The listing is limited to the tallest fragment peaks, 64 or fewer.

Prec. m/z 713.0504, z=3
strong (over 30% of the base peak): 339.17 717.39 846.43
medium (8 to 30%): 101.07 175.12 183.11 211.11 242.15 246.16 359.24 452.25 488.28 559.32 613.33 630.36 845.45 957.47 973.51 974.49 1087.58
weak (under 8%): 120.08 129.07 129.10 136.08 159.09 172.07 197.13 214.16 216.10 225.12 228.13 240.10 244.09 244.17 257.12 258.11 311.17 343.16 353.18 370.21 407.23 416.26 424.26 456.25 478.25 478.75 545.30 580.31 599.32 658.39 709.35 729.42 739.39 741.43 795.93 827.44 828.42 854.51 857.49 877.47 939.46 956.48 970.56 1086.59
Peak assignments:
175.12  y1 +R
416.26  y3 +LQ
545.30  y4 +E
658.39  y5 +L
729.42  y6 +A
857.49  y7 +Q
244.09  b2 +NE
343.16  b3 +V
456.25  b4 +I
216.10  a2
101.07  immonium Q
Top hit: NEVIQQQAQQLQALELQR
Confidence: 0.90
Mods: none
Theoretical neutral mass: 2136.1287 Da
Bonds covered: 9 of 17
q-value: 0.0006

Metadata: The specimen is from Drosophila melanogaster. The protease used was trypsin. MS2 spectra: HCD, acquired on Q Exactive.